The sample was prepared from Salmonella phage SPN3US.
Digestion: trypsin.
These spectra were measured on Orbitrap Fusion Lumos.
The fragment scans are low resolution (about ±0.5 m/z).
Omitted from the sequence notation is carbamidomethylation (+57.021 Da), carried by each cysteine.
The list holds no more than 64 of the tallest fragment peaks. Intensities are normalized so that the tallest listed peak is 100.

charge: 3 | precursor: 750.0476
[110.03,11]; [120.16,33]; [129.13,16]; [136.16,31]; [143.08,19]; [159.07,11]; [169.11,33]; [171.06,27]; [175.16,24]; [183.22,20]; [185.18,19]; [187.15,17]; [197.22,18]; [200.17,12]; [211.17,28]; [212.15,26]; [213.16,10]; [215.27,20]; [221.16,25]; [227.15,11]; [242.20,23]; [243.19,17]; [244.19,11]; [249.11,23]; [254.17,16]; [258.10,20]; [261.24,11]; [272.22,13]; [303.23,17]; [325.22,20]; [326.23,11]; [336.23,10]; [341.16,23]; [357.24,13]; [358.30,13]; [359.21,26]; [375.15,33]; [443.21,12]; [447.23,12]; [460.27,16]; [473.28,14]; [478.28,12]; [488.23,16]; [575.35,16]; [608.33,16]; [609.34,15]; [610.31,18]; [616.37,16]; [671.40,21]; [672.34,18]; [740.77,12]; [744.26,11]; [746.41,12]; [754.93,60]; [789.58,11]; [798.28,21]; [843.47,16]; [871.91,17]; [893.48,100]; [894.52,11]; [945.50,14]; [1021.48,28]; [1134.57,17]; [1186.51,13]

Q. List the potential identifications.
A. {"SGITFFSPNYLQPWHNALR": "high"}

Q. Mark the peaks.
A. y7 893.48 | y12++ 754.93 | imm(F) 120.16 | imm(Y) 136.16 | y8 1021.48 | y3 or b4 359.21 | y1 175.16 | b4-H2O or y3-H2O 341.16 | y13++ 798.28 | b3 258.10 | y5 610.31 | y14++ 871.91 | y9 1134.57 | b5-H2O 488.23 | y15++ or b16++ 945.50 | y4 473.28 | a5 478.28 | y7++ 447.23 | imm(W) 159.07 | y7 isotope 894.52 | parent-H2O+++ 744.26 | imm(H) 110.03

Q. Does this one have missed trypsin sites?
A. Missed cleavages: none.

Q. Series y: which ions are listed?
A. y1, y4, y5, y7, y8, y9, y12, y13 and y14.